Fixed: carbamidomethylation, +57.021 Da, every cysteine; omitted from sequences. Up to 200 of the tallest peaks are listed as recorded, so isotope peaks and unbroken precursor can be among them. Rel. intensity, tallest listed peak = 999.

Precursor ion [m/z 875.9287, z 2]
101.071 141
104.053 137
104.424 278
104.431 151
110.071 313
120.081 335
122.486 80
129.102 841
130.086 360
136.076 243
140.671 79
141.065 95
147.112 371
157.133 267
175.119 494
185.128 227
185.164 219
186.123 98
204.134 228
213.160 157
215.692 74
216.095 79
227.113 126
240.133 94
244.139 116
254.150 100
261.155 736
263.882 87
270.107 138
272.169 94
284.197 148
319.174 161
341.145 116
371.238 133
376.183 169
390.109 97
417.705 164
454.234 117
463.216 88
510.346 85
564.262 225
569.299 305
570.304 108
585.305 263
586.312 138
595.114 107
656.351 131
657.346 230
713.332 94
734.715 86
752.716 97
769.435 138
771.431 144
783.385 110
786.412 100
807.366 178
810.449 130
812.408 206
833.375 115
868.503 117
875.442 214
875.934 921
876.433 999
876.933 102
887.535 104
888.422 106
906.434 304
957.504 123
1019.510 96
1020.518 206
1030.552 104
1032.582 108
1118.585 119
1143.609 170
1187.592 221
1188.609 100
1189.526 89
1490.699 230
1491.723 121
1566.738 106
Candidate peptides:
#1 SRLPDLQFTETSDGGK (prob. 0.90)
PTMs: none
Chemical formula: C74H119N21O28
Monoisotopic mass: 1749.8533 Da
Mass error: -6.0 ppm
Intensity explained: 46%
Cleavages seen: 10 of 15
Protein: Protein translocase subunit SecD (secD, A0ABR4R998)
Residues: 206-221
Measured neutral mass: 1749.843 Da
Residues the ladder does not order: S1-R2, L3-D5, L6-Q7, T9-E10
Labelled peaks: 876.433 = precursor++ M+1 | 875.934 = precursor++ | 129.102 = y1-H2O | 261.155 = y3 | 147.112 = y1 | 130.086 = y1-NH3 | 120.081 = imm F | 569.299 = b5 | 585.305 = b10-H2O++ | 1490.699 = b13 | 204.134 = y2 | 564.262 = y6 | 1187.592 = b10 | 376.183 = y4 | 101.071 = imm Q | 810.449 = b7 | 227.113 = b2-NH3 | 957.504 = b8 | 244.139 = b2 | 570.304 = b5 M+1 | 876.933 = precursor++ M+2 | 186.123 = y2-H2O | 463.216 = y5

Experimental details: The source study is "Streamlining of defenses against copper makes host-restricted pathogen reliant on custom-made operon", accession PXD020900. Taxonomy: Bordetella bronchiseptica. Conditions of this sample: material: cells; medium: Stainer-Scholte medium. Digestion was done with trypsin. The mass spectrometer was Q Exactive.